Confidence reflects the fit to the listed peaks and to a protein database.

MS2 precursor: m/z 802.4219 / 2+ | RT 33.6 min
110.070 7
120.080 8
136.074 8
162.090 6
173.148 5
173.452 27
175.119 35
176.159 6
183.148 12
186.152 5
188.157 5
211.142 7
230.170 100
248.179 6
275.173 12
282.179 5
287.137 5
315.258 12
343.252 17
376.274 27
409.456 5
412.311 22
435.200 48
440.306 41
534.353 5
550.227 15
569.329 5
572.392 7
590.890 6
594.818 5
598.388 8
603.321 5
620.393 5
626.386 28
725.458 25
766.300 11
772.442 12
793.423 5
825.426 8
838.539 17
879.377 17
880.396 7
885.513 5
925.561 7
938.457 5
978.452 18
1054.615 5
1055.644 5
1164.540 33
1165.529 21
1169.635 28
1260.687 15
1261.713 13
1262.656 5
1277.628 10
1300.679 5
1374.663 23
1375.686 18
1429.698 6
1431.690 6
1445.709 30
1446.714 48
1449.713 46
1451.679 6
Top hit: (tmt)-PIWVISEDMER [strong]; alternatively (tmt)-PLWLVSEDMER [very weak]
The fragments do not clearly separate these candidates.
PTMs: a TMT 6/10/11-plex tag on the N-terminus | Formula: C69[13C]4H115N16[15N]O21S | Theoretical neutral mass: 1602.8279 Da | Mass error: +0.9 ppm | Share of listed intensity explained: 50%
Marked peaks for the first candidate: 175.119 y1, 435.200 y3, 550.227 y4, 766.300 y6, 879.377 y7, 978.452 y8, 1164.540 y9, 1277.628 y10, 440.306 b2, 626.386 b3, 725.458 b4, 838.539 b5, 925.561 b6, 1054.615 b7, 1169.635 b8, 1300.679 b9, 1429.698 b10, 287.137 y2-NH3, 412.311 a2, 598.388 a3, 793.423 p-H2O 2+, 230.170 cleaved tag

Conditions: Sample from Arabidopsis thaliana. Sample details: material: seedling. Cleaved with trypsin. Instrument = Q Exactive; fragmentation = HCD.